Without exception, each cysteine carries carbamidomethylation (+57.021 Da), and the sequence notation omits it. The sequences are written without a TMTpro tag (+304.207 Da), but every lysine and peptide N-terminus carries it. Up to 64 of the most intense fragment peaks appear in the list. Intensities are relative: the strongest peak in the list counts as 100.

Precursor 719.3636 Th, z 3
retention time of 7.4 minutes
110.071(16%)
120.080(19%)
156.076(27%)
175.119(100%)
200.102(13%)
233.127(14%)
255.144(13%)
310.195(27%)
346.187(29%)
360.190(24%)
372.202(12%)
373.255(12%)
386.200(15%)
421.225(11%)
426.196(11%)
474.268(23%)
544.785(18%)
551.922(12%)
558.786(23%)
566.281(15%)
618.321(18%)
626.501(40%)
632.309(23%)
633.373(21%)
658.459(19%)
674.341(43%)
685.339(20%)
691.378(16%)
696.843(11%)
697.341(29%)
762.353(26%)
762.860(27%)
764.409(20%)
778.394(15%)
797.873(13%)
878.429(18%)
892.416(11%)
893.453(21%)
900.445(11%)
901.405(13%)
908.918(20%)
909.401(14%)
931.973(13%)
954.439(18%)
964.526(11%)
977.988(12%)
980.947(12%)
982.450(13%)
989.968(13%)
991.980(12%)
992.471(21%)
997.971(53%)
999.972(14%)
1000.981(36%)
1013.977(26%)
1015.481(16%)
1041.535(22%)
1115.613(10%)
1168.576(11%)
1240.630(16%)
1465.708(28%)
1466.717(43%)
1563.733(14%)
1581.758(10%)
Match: DRDPEAQFEMPYVVR
How sure: near certain, 99%
Chemical formula: C89[13C]7H147N23[15N]2O29S | Monoisotopic mass: 2155.0693 Da | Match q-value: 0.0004 | Source protein: Protein arginine N-methyltransferase 5 (PRMT5, O14744)
Fragment matches:
175.119 → y1
674.341 → b3-NH3
1466.717 → y12 M+1
346.187 → b3++
1465.708 → y12
762.860 → b10++ M+1
762.353 → b10++
360.190 → int(PYV)
558.786 → b7++
632.309 → b8++
893.453 → y7
633.373 → y5
764.409 → y6
120.080 → imm F
691.378 → b3
386.200 → b4-NH3++
1563.733 → y13-NH3
373.255 → y3
892.416 → b12++
696.843 → b9++
426.196 → int(PEAQ)
900.445 → b5-NH3
1168.576 → y9

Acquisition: The sample material stems from Homo sapiens. Recorded for this sample: run type: fraction series; material: spinal cord tissue; extract: high-pH reversed-phase peptide fraction; fraction: 55. Cleavage enzyme: trypsin. MS2 spectra: HCD, acquired on Orbitrap Astral.